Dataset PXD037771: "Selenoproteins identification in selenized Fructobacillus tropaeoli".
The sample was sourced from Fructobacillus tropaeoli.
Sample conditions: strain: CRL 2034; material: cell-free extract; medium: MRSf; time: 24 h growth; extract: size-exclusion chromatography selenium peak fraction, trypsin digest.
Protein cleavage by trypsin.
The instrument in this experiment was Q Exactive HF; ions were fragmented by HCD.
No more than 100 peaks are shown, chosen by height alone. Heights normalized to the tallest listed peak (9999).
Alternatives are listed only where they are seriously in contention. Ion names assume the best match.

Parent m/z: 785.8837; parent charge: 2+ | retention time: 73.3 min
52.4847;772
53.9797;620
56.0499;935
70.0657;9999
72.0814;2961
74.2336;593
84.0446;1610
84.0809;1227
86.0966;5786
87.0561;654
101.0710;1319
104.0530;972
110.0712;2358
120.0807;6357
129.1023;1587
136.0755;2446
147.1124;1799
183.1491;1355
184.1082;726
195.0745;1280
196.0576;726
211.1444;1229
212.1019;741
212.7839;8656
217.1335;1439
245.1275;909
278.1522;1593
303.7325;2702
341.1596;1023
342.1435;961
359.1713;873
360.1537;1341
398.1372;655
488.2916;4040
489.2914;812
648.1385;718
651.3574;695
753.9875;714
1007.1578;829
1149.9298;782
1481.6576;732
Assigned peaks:
147.1124  y1 +K
278.1522  y2 +M
488.2916  y4 +PL
651.3574  y5 +Y
212.1019  b2 +NP
359.1713  b3 +F
129.1023  y1-H2O
195.0745  b2-NH3
341.1596  b3-H2O
342.1435  b3-NH3
87.0561  a1
184.1082  a2
183.1491  int PL-CO
211.1444  int PL
217.1335  int PF-CO
245.1275  int PF
360.1537  int PFD
70.0657  imm(P)
84.0809  imm(K-NH3)
86.0966  imm(L/I)
104.0530  imm(M)
120.0807  imm(F)
136.0755  imm(Y)
489.2914  y4 isotope
Likeliest peptide: NPFDFDLAYPLMK [confident]
Mods: none; Formula: C75H107N15O20S; Calculated mass: 1569.7538 Da; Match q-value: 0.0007; Observed mass: 1569.753 Da; Order not shown by the fragments: N1-P2, D4-A8, P10-L11